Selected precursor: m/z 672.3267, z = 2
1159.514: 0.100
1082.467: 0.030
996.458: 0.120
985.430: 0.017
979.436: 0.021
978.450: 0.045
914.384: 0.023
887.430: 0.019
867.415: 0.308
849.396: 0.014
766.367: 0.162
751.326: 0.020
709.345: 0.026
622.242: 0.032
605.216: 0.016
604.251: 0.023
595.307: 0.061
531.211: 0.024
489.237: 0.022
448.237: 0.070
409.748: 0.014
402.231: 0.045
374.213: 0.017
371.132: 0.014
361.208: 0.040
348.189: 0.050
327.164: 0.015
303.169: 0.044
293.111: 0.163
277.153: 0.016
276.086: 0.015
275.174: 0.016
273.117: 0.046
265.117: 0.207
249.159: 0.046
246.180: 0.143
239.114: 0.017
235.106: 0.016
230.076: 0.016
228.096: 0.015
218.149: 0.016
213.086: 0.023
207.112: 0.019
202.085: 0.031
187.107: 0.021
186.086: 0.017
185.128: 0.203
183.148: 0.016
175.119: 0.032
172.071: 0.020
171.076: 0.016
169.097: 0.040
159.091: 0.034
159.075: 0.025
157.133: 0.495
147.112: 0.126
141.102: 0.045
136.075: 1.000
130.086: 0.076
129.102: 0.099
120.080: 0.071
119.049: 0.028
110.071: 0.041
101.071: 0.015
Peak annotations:
- y1, 147.112
- y2, 246.180
- y3, 361.208
- y4, 448.237
- y5, 595.307
- y6, 709.345
- y7, 766.367
- y8, 867.415
- y9, 996.458
- y10, 1159.514
- b2, 185.128
- b3, 348.189
- y1-H2O, 129.102
- y1-NH3, 130.086
- y8-H2O, 849.396
- y9-H2O, 978.450
- y9-NH3, 979.436
- a2, 157.133
- int(TG), 159.075
- int(GN), 172.071
- int(FS-CO), 207.112
- int(FS), 235.106
- int(LY-CO), 249.159
- int(YE-CO), 265.117
- int(TGN), 273.117
- int(LY), 277.153
- int(YE), 293.111
- F immonium, 120.080
- Y immonium, 136.075
Peptide call: ALYETGNFSDVK, confident, 99%
Explained intensity: 82% | Bond coverage: 10 of 11 | Residues whose order the peaks leave open: A1-L2

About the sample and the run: The peptides come from proteins digested with trypsin. The experiment used Q Exactive as its mass spectrometer. Processing: isotope clusters collapsed and converted to charge 1; other peaks left as measured.